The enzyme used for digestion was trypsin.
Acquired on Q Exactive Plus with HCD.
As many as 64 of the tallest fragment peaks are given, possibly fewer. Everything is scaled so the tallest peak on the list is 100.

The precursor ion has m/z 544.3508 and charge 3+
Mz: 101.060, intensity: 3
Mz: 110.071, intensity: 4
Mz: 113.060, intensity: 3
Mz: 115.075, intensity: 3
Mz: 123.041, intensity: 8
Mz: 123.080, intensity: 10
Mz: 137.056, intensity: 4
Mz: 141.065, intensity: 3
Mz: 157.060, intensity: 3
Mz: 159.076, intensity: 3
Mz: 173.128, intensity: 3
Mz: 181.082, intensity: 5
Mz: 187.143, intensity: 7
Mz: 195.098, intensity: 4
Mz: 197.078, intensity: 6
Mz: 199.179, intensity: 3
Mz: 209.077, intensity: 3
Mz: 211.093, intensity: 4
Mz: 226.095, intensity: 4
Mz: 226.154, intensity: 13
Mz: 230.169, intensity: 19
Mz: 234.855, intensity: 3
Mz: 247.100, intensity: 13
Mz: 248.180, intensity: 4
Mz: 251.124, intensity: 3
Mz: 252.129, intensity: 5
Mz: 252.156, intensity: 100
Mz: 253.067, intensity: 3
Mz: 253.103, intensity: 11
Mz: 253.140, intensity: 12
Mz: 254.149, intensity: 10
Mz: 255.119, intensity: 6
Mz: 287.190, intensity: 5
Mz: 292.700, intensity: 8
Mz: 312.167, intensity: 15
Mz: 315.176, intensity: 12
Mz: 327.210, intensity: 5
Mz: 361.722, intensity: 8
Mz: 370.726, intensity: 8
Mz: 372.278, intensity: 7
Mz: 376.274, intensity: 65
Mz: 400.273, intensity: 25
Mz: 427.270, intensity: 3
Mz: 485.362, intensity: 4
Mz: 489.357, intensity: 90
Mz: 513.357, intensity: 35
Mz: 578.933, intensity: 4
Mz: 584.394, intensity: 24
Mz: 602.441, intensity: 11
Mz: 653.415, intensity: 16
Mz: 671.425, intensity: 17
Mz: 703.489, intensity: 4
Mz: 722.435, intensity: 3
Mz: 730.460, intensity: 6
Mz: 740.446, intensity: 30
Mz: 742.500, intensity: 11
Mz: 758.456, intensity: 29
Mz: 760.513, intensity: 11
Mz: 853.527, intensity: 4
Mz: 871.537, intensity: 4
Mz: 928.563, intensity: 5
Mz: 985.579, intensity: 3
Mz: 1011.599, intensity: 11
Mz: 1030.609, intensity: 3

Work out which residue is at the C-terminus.
K, lysine.

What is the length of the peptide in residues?
Residue count: 12.

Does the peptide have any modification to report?
Yes. To report: a TMT 6/10/11-plex tag on the N-terminus and a TMT 6/10/11-plex tag on K12.

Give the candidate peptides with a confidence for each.
[+229.1629]-GIIASSIGTILK[+229.1629]
Assignment confidence: high
Runners-up: none found

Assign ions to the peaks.
489.357 (y2); 376.274 (y1); 513.357 (b3); 740.446 (b6-H2O); 758.456 (b6); 400.273 (b2); 584.394 (b4); 230.169 (tag ion); 671.425 (b5); 653.415 (b5-H2O); 602.441 (y3); 1011.599 (b9-H2O); 760.513 (y5); 742.500 (y5-H2O); 372.278 (a2); 730.460 (a6); 928.563 (b8); 287.190 (b1); 703.489 (y4); 485.362 (a3); 871.537 (b7); 853.527 (b7-H2O); 141.065 (int(AS-H2O)); 159.076 (int(AS))

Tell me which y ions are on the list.
y1, y2, y3, y4 and y5.